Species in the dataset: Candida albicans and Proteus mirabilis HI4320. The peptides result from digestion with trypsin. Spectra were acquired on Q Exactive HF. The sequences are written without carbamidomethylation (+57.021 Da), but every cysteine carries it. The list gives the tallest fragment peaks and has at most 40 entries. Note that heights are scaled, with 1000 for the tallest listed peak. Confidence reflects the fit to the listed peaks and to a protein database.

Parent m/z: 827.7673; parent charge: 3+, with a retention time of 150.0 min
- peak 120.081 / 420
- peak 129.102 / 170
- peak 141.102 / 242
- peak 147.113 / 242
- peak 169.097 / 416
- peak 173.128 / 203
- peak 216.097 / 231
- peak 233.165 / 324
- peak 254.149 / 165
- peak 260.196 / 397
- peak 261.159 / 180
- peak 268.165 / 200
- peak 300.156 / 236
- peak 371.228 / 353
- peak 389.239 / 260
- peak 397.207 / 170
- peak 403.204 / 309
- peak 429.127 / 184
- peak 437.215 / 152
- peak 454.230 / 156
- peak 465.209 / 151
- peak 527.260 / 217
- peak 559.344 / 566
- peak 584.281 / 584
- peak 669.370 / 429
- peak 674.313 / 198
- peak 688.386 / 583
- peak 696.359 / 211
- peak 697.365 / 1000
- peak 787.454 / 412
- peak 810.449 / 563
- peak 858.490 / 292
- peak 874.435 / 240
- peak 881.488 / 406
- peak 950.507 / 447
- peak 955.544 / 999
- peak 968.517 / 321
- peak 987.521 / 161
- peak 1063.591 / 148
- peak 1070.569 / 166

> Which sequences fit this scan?
FLEHGIIASLNTDDPAVEGIELK - 99%

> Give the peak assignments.
697.365 = b6 | 955.544 = y9 | 584.281 = b5 | 688.386 = y6 | 559.344 = y5 | 810.449 = b7 | 950.507 = b9-H2O | 669.370 = a6 | 120.081 = imm. F | 169.097 = int. PA | 787.454 = y7 | 881.488 = b8 | 260.196 = y2 | 371.228 = y3-H2O | 233.165 = a2 | 968.517 = b9 | 858.490 = y8 | 389.239 = y3 | 147.113 = y1 | 141.102 = int. PA-CO | 300.156 = int. AVE | 216.097 = int. NT | 527.260 = b4 | 268.165 = int. PAV | 261.159 = b2 | 129.102 = y1-H2O | 397.207 = int. PAVE | 1070.569 = y10 | 454.230 = int. PAVEG | 437.215 = int. LEHG | 1063.591 = b10-H2O

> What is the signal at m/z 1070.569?
m/z: 1070.569 | Ion: y10 | Description: the last 10 residues (DPAVEGIELK), charge 1+